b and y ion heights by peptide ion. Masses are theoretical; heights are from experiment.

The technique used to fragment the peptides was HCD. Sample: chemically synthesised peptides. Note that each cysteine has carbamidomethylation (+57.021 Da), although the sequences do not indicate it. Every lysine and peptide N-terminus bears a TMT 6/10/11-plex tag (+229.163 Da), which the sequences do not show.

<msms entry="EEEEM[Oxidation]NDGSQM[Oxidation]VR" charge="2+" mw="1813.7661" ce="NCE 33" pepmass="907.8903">
<msms>
<peak moz="175.119" y="41" label="y1+"/>
<peak moz="274.187" y="9" label="y2+"/>
<peak moz="359.213" y="50" label="b1+"/>
<peak moz="488.255" y="41" label="b2+"/>
<peak moz="617.298" y="36" label="b3+"/>
<peak moz="693.335" y="100" label="y6+"/>
<peak moz="746.341" y="45" label="b4+"/>
<peak moz="808.362" y="50" label="y7+"/>
<peak moz="893.376" y="14" label="b5+"/>
<peak moz="922.405" y="9" label="y8+"/>
<peak moz="1122.446" y="41" label="b7+"/>
</msms>
</msms>

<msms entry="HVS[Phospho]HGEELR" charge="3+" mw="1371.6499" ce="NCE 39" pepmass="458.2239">
<msms>
<peak moz="175.119" y="57" label="y1+"/>
<peak moz="184.118" y="6" label="b1++"/>
<peak moz="288.203" y="53" label="y2+"/>
<peak moz="367.229" y="77" label="b1+"/>
<peak moz="370.688" y="12" label="y6++"/>
<peak moz="417.246" y="17" label="y3+"/>
<peak moz="466.298" y="29" label="b2+"/>
<peak moz="546.288" y="12" label="y4+"/>
<peak moz="603.310" y="100" label="y5+"/>
<peak moz="740.369" y="5" label="y6+"/>
</msms>
</msms>

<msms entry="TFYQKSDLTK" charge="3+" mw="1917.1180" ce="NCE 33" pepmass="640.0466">
<msms>
<peak moz="331.218" y="15" label="b1+"/>
<peak moz="376.276" y="14" label="y1+"/>
<peak moz="477.323" y="8" label="y2+"/>
<peak moz="478.286" y="7" label="b2+"/>
<peak moz="563.837" y="13" label="b5++"/>
<peak moz="575.366" y="7" label="y6++"/>
<peak moz="590.407" y="47" label="y3+"/>
<peak moz="607.353" y="9" label="b6++"/>
<peak moz="639.395" y="18" label="y7++"/>
<peak moz="641.350" y="7" label="b3+"/>
<peak moz="664.866" y="100" label="b7++"/>
<peak moz="705.434" y="6" label="y4+"/>
<peak moz="720.927" y="14" label="y8++"/>
<peak moz="721.408" y="15" label="b8++"/>
<peak moz="769.408" y="5" label="b4+"/>
<peak moz="771.932" y="7" label="b9++"/>
<peak moz="792.466" y="8" label="y5+"/>
<peak moz="794.461" y="22" label="y9++"/>
</msms>
</msms>

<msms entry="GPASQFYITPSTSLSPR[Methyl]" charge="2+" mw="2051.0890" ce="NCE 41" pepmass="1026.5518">
<msms>
<peak moz="189.135" y="60" label="y1+"/>
<peak moz="286.187" y="33" label="y2+"/>
<peak moz="287.192" y="71" label="b1+"/>
<peak moz="373.219" y="9" label="y3+"/>
<peak moz="384.244" y="12" label="b2+"/>
<peak moz="455.282" y="46" label="b3+"/>
<peak moz="486.303" y="8" label="y4+"/>
<peak moz="542.314" y="52" label="b4+"/>
<peak moz="670.372" y="100" label="b5+"/>
<peak moz="817.441" y="79" label="b6+"/>
<peak moz="858.468" y="35" label="y8+"/>
<peak moz="959.516" y="13" label="y9+"/>
<peak moz="980.504" y="64" label="b7+"/>
<peak moz="1072.600" y="11" label="y10+"/>
<peak moz="1093.588" y="29" label="b8+"/>
<peak moz="1194.636" y="18" label="b9+"/>
<peak moz="1235.663" y="12" label="y11+"/>
<peak moz="1382.731" y="9" label="y12+"/>
<peak moz="1765.912" y="5" label="y16+"/>
</msms>
</msms>

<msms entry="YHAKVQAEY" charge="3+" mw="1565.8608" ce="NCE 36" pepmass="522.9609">
<msms>
<peak moz="182.081" y="32" label="y1+"/>
<peak moz="265.650" y="45" label="b2++"/>
<peak moz="301.168" y="24" label="b3++"/>
<peak moz="393.234" y="33" label="b1+"/>
<peak moz="479.797" y="100" label="b4++"/>
<peak moz="529.332" y="71" label="b5++"/>
<peak moz="530.292" y="40" label="b2+"/>
<peak moz="593.361" y="67" label="b6++"/>
<peak moz="601.330" y="11" label="b3+"/>
<peak moz="628.879" y="24" label="b7++"/>
<peak moz="693.401" y="13" label="b8++"/>
<peak moz="958.587" y="2" label="b4+"/>
</msms>
</msms>

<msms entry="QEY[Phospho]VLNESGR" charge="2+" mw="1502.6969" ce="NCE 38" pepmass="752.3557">
<msms>
<peak moz="175.119" y="100" label="y1+"/>
<peak moz="232.140" y="25" label="y2+"/>
<peak moz="319.172" y="92" label="y3+"/>
<peak moz="358.229" y="67" label="b1+"/>
<peak moz="448.215" y="22" label="y4+"/>
<peak moz="487.271" y="69" label="b2+"/>
<peak moz="562.258" y="27" label="y5+"/>
<peak moz="675.342" y="25" label="y6+"/>
<peak moz="730.301" y="61" label="b3+"/>
<peak moz="774.410" y="14" label="y7+"/>
<peak moz="829.369" y="70" label="b4+"/>
<peak moz="942.453" y="37" label="b5+"/>
<peak moz="1017.440" y="24" label="y8+"/>
<peak moz="1056.496" y="20" label="b6+"/>
<peak moz="1146.483" y="17" label="y9+"/>
<peak moz="1185.539" y="22" label="b7+"/>
</msms>
</msms>

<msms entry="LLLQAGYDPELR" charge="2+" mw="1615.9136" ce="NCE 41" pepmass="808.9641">
<msms>
<peak moz="175.119" y="28" label="y1+"/>
<peak moz="288.203" y="51" label="y2+"/>
<peak moz="343.254" y="43" label="b1+"/>
<peak moz="417.246" y="1" label="y3+"/>
<peak moz="456.338" y="36" label="b2+"/>
<peak moz="514.298" y="100" label="y4+"/>
<peak moz="569.422" y="18" label="b3+"/>
<peak moz="697.481" y="13" label="b4+"/>
<peak moz="768.518" y="4" label="b5+"/>
<peak moz="825.540" y="5" label="b6+"/>
<peak moz="849.410" y="1" label="y7+"/>
<peak moz="920.447" y="2" label="y8+"/>
<peak moz="988.603" y="1" label="b7+"/>
<peak moz="1048.506" y="1" label="y9+"/>
<peak moz="1103.630" y="5" label="b8+"/>
<peak moz="1161.590" y="2" label="y10+"/>
<peak moz="1274.674" y="2" label="y11+"/>
</msms>
</msms>

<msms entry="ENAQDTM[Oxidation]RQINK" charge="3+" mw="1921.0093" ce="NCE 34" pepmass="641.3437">
<msms>
<peak moz="359.213" y="15" label="b1+"/>
<peak moz="366.234" y="1" label="y4++"/>
<peak moz="376.276" y="11" label="y1+"/>
<peak moz="444.285" y="6" label="y5++"/>
<peak moz="490.319" y="25" label="y2+"/>
<peak moz="517.803" y="2" label="y6++"/>
<peak moz="544.293" y="8" label="b3+"/>
<peak moz="568.326" y="100" label="y7++"/>
<peak moz="596.285" y="12" label="b8++"/>
<peak moz="603.403" y="13" label="y3+"/>
<peak moz="625.840" y="2" label="y8++"/>
<peak moz="660.314" y="2" label="b9++"/>
<peak moz="672.351" y="6" label="b4+"/>
<peak moz="689.869" y="2" label="y9++"/>
<peak moz="716.856" y="2" label="b10++"/>
<peak moz="725.388" y="2" label="y10++"/>
<peak moz="731.461" y="10" label="y4+"/>
<peak moz="782.409" y="5" label="y11++"/>
<peak moz="787.378" y="49" label="b5+"/>
<peak moz="888.426" y="3" label="b6+"/>
<peak moz="1035.461" y="1" label="b7+"/>
</msms>
</msms>

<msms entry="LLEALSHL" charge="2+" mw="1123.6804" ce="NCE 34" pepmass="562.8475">
<msms>
<peak moz="132.102" y="2" label="y1+"/>
<peak moz="269.161" y="64" label="y2+"/>
<peak moz="343.254" y="13" label="b1+"/>
<peak moz="356.193" y="25" label="y3+"/>
<peak moz="456.338" y="10" label="b2+"/>
<peak moz="497.300" y="29" label="b7++"/>
<peak moz="540.314" y="5" label="y5+"/>
<peak moz="585.381" y="31" label="b3+"/>
<peak moz="656.418" y="60" label="b4+"/>
<peak moz="769.502" y="60" label="b5+"/>
<peak moz="856.534" y="100" label="b6+"/>
</msms>
</msms>